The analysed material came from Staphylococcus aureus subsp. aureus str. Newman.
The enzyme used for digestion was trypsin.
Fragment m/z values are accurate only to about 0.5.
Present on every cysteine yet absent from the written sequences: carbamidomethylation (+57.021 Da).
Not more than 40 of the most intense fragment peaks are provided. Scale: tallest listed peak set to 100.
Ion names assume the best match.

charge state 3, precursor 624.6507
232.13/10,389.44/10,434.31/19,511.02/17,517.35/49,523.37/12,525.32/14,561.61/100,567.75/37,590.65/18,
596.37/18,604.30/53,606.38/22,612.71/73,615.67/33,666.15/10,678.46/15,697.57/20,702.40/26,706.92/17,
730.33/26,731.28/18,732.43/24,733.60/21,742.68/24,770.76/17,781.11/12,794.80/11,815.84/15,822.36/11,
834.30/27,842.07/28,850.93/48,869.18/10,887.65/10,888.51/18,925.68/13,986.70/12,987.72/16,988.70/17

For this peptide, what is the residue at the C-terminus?
Arginine (R)

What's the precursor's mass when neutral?
(m/z − 1.00728) × 3 = 1870.930 Da.

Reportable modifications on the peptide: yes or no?
Yes, the peptide carries a heavy SILAC label on R18.

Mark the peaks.
- 389.44: y(3)
- 511.02: b(10)-H2O^2
- 517.35: y(5)
- 561.61: b(11)-H2O^2
- 604.30: y(6)
- 678.46: b(13)^2
- 697.57: b(7)
- 702.40: y(13)^2
- 706.92: b(14)^2
- 742.68: b(15)^2
- 815.84: b(16)^2
- 834.30: y(8)
- 850.93: y(16)^2
- 925.68: b(9)

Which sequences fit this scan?
GNPTVEVEVLTESGAFGR[+10.0083] (99%)

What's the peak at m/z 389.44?
m/z 389.44 is y(3): the last 3 residues (FGR), charge 1+.

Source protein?
Enolase (eno, A6QF85), residues 17 to 34.